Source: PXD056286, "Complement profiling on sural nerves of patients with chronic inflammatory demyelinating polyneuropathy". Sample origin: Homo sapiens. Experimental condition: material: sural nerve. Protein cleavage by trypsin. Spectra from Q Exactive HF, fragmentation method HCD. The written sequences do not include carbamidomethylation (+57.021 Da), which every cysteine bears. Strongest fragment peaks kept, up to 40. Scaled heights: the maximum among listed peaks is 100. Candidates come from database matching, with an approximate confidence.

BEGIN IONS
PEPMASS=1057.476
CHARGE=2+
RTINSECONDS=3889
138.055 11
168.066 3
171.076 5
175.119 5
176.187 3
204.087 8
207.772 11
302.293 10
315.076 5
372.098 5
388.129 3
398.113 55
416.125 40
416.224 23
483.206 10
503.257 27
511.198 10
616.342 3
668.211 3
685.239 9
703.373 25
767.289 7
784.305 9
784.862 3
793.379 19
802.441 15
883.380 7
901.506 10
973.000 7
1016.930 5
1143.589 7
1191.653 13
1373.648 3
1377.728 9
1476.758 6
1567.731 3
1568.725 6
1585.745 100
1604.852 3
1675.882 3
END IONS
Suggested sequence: CGN(-nh3)TIPDDDNQVVSLSPGSR (likely)
Precursor neutral mass: 2112.937 Da
Fragment assignments:
m/z 175.119: y1
m/z 416.224: y4
m/z 503.257: y5
m/z 616.342: y6
m/z 703.373: y7
m/z 802.441: y8
m/z 901.506: y9
m/z 1585.745: y15
m/z 793.379: y15(2+)
m/z 315.076: b3
m/z 416.125: b4
m/z 1567.731: y15-H2O
m/z 1568.725: y15-NH3
m/z 784.862: y15-NH3(2+)
m/z 398.113: b4-H2O
m/z 511.198: b5-H2O
m/z 388.129: a4
m/z 685.239: internal-PDDDNQ